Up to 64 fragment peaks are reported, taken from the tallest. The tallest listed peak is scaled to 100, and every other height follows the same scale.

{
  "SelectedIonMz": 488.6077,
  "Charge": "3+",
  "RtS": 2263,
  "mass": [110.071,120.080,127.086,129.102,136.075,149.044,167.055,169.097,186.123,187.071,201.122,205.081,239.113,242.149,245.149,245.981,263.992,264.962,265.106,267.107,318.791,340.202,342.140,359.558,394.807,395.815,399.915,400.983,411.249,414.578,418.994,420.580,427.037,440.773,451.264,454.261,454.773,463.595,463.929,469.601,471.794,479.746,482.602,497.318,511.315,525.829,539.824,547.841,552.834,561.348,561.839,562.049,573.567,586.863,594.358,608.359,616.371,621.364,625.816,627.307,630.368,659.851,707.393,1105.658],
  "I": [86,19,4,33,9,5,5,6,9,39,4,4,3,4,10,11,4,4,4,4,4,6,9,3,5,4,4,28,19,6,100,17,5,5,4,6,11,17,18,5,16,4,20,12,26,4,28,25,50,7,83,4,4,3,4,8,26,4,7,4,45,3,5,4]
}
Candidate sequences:
  GPARRSVLALTHEG (strong, 90%)
Molecular formula: C62H106N22O19; Mass error: +0.6 ppm; Observed mass: 1462.801 Da; Residues the ladder does not order: P2-L8, E13-G14
Assigned peaks: 205.081 (y2), 342.140 (y3), 627.307 (y6), 469.601 (y13+++), 454.773 (b9++), 511.315 (b10++), 561.839 (b11++), 630.368 (b12++), 187.071 (y2-H2O), 707.393 (b7-NH3), 552.834 (b11-H2O++), 621.364 (b12-H2O++), 127.086 (a2), 482.602 (precursor-H2O+++), 169.097 (int. PA), 239.113 (int. TH), 267.107 (int. HE), 110.071 (immonium H)

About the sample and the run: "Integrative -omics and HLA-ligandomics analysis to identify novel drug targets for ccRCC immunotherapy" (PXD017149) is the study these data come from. The sample originates from Homo sapiens. The sample: material: tumor tissue; clinical group: clear cell renal cell carcinoma; extract: HLA class II peptides (Tü39 and L243 immunoprecipitation). The workflow contained no protease digestion step. Data were collected with HCD fragmentation on LTQ Orbitrap.